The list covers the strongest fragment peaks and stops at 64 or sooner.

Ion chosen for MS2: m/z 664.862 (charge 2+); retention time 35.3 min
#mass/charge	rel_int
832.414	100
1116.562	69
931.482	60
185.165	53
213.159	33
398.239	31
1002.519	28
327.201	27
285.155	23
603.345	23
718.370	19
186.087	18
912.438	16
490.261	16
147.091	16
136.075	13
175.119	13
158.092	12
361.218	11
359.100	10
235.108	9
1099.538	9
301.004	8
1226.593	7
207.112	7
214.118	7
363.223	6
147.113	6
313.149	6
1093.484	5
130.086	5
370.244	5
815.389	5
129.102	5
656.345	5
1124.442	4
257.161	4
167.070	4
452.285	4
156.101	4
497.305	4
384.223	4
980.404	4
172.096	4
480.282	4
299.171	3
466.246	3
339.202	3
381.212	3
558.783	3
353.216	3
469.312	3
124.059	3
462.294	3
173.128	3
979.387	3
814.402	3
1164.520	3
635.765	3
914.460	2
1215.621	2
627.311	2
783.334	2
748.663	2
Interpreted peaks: y1 +R 175.119; y2 +K(+58.01) 361.218; y3 +E 490.261; y4 +I 603.345; y5 +D 718.370; y6 +N 832.414; y7 +V 931.482; y7(2+) 466.246; y8 +A 1002.519; y9 +N 1116.562; y9(2+) 558.783; y10 +V 1215.621; b2 +LV 213.159; b3 +N 327.201; b4 +A 398.239; b5 +V 497.305; y1-NH3 158.092; y6-H2O 814.402; y6-NH3 815.389; y7-NH3 914.460; y9-NH3 1099.538; b4-NH3 381.212; b5-NH3 480.282; a2 185.165; a4 370.244; a5 469.312; precursor-NH3(2+) 656.345; int. NA 186.087; int. VN 214.118; int. VNA 285.155; int. VNAV 384.223
Shortlist: {"LVNAVNDIEK(+58.01)R": "75%"}
Measured neutral mass: 1327.709 Da

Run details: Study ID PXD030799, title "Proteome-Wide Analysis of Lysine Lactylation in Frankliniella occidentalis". The sample derives from Frankliniella sp. BIOUG14947-G11. Experimental condition: material: whole insect; extract: anti-lactyllysine immunoaffinity enrichment. The proteins were cleaved with trypsin. Mass spectrometer: Q Exactive HF. Fragmentation method: HCD.